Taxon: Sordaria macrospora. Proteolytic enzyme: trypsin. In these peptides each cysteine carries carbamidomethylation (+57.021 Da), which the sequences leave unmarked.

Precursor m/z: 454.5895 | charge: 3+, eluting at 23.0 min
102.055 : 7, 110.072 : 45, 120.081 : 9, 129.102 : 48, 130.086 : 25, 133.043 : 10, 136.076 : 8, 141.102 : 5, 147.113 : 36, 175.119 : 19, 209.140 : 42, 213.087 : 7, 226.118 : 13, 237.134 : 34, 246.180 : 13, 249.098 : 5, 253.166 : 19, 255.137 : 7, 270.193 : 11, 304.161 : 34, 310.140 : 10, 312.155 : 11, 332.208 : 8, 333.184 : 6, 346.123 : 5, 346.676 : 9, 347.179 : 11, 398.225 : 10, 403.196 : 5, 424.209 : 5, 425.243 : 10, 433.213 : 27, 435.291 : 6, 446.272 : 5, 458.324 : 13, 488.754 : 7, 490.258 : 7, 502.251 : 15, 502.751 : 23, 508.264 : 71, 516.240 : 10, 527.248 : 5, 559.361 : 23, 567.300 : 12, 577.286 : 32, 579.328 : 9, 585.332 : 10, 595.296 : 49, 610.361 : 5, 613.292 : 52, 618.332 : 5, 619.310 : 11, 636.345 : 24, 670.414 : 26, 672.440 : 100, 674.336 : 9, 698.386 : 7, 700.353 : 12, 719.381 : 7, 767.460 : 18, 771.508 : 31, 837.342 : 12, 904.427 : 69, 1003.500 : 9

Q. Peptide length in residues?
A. It contains 12 residues.

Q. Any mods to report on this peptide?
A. None to report.

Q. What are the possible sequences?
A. {"HRVDSPPDVLVK": "very strong, 99%"}

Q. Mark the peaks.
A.
147.113  y1
246.180  y2
670.414  y6
767.460  y7
508.264  b4
595.296  b5
346.676  b6^2
904.427  b8
1003.500  b9
502.251  b9^2
129.102  y1-H2O
130.086  y1-NH3
490.258  b4-H2O
577.286  b5-H2O
674.336  b6-H2O
567.300  a5
310.140  PPD internal
312.155  PDV internal
110.072  imm H
Apparently also in the isolation window: IRPPDGPGGLNKPPDER/4 at m/z 454.49, with y1 175.119, b2 270.193, y2 304.161, y4 516.240, b5 579.328, y5 613.292, b6 636.345